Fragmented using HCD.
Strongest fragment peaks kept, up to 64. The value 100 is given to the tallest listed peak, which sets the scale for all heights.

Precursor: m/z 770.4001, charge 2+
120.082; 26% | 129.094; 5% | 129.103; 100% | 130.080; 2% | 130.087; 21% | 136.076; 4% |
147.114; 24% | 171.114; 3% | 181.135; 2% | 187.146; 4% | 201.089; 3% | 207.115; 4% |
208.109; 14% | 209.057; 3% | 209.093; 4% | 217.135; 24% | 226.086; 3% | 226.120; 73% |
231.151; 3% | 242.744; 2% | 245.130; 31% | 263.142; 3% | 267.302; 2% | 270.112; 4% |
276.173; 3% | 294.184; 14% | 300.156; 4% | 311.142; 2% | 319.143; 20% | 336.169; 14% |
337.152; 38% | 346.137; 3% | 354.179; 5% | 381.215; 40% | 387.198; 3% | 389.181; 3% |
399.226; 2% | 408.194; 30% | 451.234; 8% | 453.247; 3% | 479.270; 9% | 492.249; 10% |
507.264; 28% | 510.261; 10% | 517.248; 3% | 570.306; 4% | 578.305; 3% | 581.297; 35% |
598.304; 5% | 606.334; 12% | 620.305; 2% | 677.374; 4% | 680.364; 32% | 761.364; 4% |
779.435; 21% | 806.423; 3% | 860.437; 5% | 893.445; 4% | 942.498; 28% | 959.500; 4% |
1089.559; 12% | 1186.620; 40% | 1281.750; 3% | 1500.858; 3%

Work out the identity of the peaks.
y1 (147.11); y2 (294.18); y3 (381.22); y4 (510.26); y5 (581.30); y6 (680.36); y7 (779.44); y8 (942.50); y9 (1089.56); y10 (1186.62); b2 (226.09); b3 (354.18); b4 (451.23); b5 (598.30); b6 (761.36); b7 (860.44); b8 (959.50); y1-H2O (129.10); y1-NH3 (130.09); y2-H2O (276.17); y4-H2O (492.25); b2-NH3 (209.06); b3-H2O (336.17); b3-NH3 (337.15); b9-NH3++ (507.26); a5 (570.31); int. VA (171.11); int. AE (201.09); int. PF-CO (217.14); int. PF (245.13); int. YV (263.14); int. VAE (300.16); int. FY (311.14); int. VVAE (399.23); int. PFY (408.19); int. PFYVV (606.33); int. PFYVVA (677.37); imm(F) (120.08); imm(Y) (136.08)

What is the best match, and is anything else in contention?
[-17.0265]-QNKPFYVVAESFK
Posterior probability: 99%